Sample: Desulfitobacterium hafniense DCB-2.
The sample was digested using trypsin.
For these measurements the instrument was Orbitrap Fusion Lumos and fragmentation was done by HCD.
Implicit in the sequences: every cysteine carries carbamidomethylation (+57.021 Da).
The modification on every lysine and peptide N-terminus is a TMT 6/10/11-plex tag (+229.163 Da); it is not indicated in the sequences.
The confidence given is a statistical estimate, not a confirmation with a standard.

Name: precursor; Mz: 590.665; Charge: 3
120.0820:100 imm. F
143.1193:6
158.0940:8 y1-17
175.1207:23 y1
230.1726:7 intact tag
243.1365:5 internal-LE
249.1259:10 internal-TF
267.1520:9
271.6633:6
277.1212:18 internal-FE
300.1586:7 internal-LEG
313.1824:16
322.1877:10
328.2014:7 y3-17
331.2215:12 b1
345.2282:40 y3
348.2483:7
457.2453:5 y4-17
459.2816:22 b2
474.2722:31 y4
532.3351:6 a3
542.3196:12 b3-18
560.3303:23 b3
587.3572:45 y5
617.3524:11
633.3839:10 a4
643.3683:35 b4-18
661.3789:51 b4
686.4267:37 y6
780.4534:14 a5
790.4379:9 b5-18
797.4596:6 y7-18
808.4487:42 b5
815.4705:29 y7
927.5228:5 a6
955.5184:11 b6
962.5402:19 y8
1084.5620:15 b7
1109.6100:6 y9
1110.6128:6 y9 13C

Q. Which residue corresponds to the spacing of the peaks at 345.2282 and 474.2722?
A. The interval measures 129.0440 and matches glutamate (E), residue mass 129.0426.

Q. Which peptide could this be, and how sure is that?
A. TQTTFFEVLEGIR 99%

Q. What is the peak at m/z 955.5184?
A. m/z 955.5184 represents b6, namely the first 6 residues (TQTTFF), charge 1+.

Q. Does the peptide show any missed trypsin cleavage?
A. Zero.

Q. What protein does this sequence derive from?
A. 60 kDa chaperonin (Dhaf_0740, B8FW18), residues 180 to 192.